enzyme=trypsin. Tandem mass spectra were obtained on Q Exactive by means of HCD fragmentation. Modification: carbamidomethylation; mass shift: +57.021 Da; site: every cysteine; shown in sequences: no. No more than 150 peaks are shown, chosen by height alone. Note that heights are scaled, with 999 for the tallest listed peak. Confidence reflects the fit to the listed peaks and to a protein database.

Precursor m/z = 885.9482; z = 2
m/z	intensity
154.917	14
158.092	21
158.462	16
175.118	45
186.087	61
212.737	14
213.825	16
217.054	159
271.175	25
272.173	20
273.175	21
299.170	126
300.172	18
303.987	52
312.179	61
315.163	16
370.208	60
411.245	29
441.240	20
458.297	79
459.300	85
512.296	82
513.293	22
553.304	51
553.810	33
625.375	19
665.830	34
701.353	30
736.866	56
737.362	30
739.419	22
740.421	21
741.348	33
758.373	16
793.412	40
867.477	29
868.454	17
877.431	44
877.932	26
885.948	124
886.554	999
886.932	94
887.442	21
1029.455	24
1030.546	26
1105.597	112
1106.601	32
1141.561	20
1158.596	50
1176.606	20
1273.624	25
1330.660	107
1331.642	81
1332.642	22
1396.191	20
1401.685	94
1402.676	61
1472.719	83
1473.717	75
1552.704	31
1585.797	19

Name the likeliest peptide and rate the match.
NALAAGDQYQNITVHR, very strong

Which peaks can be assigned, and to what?
175.118 [y1], 312.179 [y2], 411.245 [y3], 512.296 [y4], 625.375 [y5], 739.419 [y6], 867.477 [y7], 1030.546 [y8], 1158.596 [y9], 1273.624 [y10], 1330.660 [y11], 665.830 [y11 2+], 1401.685 [y12], 701.353 [y12 2+], 1472.719 [y13], 736.866 [y13 2+], 1585.797 [y14], 793.412 [y14 2+], 186.087 [b2], 299.170 [b3], 370.208 [b4], 441.240 [b5], 741.348 [b8], 1141.561 [y9-NH3], 158.092 [a2], 271.175 [a3], 877.431 [p-NH3 2+], 885.948 [p 2+], 300.172 [b3 iso1], 737.362 [y13 2+ iso1], 740.421 [y6 iso1], 877.932 [p-NH3 2+ iso1], 1402.676 [y12 iso1], 1473.717 [y13 iso1]

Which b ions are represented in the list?
b2, b3, b4, b5 and b8.